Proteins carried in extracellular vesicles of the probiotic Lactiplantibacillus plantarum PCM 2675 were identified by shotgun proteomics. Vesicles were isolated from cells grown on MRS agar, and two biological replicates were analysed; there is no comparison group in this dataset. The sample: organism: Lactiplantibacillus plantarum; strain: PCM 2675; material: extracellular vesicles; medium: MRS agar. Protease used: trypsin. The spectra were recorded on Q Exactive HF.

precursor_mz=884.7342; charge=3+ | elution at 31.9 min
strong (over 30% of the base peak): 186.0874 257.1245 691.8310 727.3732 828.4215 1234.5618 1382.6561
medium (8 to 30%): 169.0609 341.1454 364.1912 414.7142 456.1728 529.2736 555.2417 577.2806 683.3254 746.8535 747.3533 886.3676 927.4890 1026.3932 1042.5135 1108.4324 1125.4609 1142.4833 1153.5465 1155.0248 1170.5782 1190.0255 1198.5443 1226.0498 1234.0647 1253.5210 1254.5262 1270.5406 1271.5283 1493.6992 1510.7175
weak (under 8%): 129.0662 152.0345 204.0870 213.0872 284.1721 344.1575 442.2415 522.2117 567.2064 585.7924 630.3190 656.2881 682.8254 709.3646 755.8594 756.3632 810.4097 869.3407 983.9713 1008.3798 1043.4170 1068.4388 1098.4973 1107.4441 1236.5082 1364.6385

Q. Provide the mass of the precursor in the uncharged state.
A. The expression (m/z − 1.00728) × 3 evaluates to 2651.181 Da.

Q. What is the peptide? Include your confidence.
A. GQASGGNDNNQVQPDQDVTPTSGTHK (confidence 0.99)

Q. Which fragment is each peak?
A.
- 691.8310: y13++
- 1382.6561: y13
- 186.0874: b2
- 727.3732: y7
- 828.4215: y8
- 257.1245: b3
- 1234.5618: y24++ iso1
- 456.1728: int(PDQD)
- 747.3533: y14-NH3++
- 169.0609: b2-NH3
- 1198.5443: y23++
- 746.8535: y14-H2O++
- 1270.5406: b13
- 927.4890: y9
- 1155.0248: y22++
- 341.1454: int(QPD)
- 1042.5135: y10
- 1234.0647: y24++
- 364.1912: y7++
- 555.2417: int(PDQDV)
- 1493.6992: y14-NH3
- 1170.5782: y11
- 529.2736: y5
- 1190.0255: y23-NH3++
- 683.3254: y13-H2O++ iso1
- 1142.4833: b12
- 1153.5465: y11-NH3
- 1510.7175: y14
- 1026.3932: b11-NH3
- 414.7142: y8++
- 577.2806: y11-NH3++
- 1125.4609: b12-NH3
- 656.2881: int(PDQDVT)
- 709.3646: y7-H2O
- 1364.6385: y13-H2O
- 284.1721: y2
- 442.2415: y4
- 630.3190: y6
- 213.0872: int(PD)
- 682.8254: y13-H2O++
- 344.1575: b4
- 810.4097: y8-H2O
- 585.7924: y11++
- 756.3632: y14++ iso1
- 1043.4170: b11
- 755.8594: y14++

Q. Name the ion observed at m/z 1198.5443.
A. The signal at m/z 1198.5443 corresponds to y23++, namely the last 23 residues (SGGNDNNQVQPDQDVTPTSGTHK), charge 2+.

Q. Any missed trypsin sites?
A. Zero missed sites.